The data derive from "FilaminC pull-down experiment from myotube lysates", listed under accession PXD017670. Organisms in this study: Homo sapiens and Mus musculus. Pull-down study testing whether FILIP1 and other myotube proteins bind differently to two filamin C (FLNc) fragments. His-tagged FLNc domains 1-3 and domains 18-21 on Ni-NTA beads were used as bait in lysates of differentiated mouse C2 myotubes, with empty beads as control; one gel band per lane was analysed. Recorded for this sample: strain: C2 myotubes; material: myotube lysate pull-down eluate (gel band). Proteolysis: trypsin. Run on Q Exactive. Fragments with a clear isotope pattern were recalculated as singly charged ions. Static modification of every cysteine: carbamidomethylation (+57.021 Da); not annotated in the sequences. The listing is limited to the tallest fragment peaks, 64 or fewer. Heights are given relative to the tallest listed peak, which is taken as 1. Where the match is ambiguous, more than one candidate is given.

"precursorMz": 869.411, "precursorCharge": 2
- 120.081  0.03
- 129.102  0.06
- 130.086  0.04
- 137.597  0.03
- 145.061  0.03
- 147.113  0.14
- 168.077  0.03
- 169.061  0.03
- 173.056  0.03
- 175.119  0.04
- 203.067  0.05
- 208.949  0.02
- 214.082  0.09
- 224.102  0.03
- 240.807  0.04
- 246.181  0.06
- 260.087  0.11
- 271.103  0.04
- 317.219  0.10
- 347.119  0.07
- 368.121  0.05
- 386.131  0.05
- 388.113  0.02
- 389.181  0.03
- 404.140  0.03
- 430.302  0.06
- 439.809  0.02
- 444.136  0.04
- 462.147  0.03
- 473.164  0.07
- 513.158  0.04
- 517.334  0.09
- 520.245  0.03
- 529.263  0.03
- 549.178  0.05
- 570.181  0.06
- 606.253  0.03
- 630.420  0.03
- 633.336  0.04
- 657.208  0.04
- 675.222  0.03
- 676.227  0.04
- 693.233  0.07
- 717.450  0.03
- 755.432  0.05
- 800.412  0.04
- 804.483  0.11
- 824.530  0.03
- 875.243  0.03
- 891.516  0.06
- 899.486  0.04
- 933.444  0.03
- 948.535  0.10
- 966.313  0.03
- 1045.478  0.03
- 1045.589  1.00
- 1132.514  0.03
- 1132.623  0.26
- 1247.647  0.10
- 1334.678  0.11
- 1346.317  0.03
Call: GSSGDSDSPGSSSLSLAVK
Reliability: firm, 99%
Formula: C69H116N20O32
Theoretical neutral mass: 1736.8065 Da
Bonds covered: 15 of 18
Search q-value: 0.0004
From protein: SH3 and PX domain-containing protein 2A (Sh3pxd2a, O89032)
Location: 636-654
Observed mass: 1736.807 Da
Order taken from the database: G1-S2, S3-D5
Peak identities: 1045.589 y11; 1132.623 y12; 147.113 y1; 804.483 y8; 1334.678 y14; 260.087 int. SGD; 948.535 y10; 317.219 y3; 1247.647 y13; 517.334 y5; 214.082 b3-H2O; 693.233 b8; 473.164 b6-H2O; 347.119 int. SSGD; 129.102 y1-H2O; 891.516 y9; 430.302 y4; 246.181 y2; 386.131 b5-H2O; 203.067 int. DS; 130.086 y1-NH3; 271.103 b4-H2O; 717.450 y7; 173.056 int. GD; 529.263 int. PGSSSL; 630.420 y6; 675.222 b8-H2O; 404.140 b5; 145.061 b2